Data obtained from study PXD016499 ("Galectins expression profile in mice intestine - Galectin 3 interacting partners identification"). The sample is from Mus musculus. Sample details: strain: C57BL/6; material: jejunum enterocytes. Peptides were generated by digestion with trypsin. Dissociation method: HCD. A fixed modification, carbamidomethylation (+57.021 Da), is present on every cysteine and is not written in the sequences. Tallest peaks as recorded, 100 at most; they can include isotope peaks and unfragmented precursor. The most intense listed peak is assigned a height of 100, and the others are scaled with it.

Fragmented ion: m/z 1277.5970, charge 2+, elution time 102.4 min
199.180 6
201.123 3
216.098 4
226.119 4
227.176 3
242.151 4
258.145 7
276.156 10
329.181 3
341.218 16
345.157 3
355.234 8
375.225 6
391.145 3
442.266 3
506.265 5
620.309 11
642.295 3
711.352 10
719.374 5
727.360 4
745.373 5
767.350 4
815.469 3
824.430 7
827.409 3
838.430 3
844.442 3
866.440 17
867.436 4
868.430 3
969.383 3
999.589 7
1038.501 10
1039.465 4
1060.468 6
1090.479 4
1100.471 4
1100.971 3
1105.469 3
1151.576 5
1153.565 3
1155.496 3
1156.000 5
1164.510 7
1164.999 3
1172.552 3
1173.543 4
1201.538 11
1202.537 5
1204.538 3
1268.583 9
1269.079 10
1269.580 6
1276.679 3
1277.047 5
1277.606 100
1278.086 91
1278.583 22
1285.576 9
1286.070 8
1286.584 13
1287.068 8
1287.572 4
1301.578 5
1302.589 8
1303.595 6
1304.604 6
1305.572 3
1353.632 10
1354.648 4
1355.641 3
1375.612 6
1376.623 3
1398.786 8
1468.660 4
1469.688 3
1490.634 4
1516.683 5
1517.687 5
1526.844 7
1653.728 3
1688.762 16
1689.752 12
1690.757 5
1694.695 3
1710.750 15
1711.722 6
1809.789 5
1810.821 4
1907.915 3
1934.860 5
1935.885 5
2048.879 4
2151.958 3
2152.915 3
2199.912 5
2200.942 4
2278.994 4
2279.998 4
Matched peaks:
- 199.180: a2
- 216.098: internal QS
- 227.176: b2
- 242.151: internal LQ
- 258.145: y2-H2O
- 276.156: y2
- 329.181: internal LQS
- 345.157: internal VNM
- 355.234: b3
- 375.225: y3
- 391.145: internal SSSE
- 442.266: b4
- 506.265: y4
- 620.309: y5
- 719.374: y6
- 727.360: b7-H2O
- 745.373: b7
- 827.409: b8-NH3
- 844.442: b8
- 866.440: y7
- 867.436: y7 M+1
- 1038.501: y9
- 1100.471: y20 2+
- 1100.971: y20 2+ M+1
- 1151.576: y10
- 1155.496: y21-H2O 2+
- 1156.000: y21-H2O 2+ M+1
- 1164.510: y21 2+
- 1173.543: a11
- 1201.538: b11
- 1202.537: b11 M+1
- 1268.583: parent-H2O 2+
- 1269.079: parent-H2O 2+ M+1
- 1269.580: parent-H2O 2+ M+2
- 1516.683: b14
- 1517.687: b14 M+1
- 1653.728: y14
- 1688.762: b16
- 1689.752: b16 M+1
- 1690.757: b16 M+2
- 1710.750: y15
- 1934.860: b18
What it could be:
  ILQSSSEVGYDAMLGDFVNMVEK, carrying a sodium ion in place of a proton (+21.982 Da) at an undetermined site, probable
Protein's organism: Mus musculus
Neutral mass: 2553.179 Da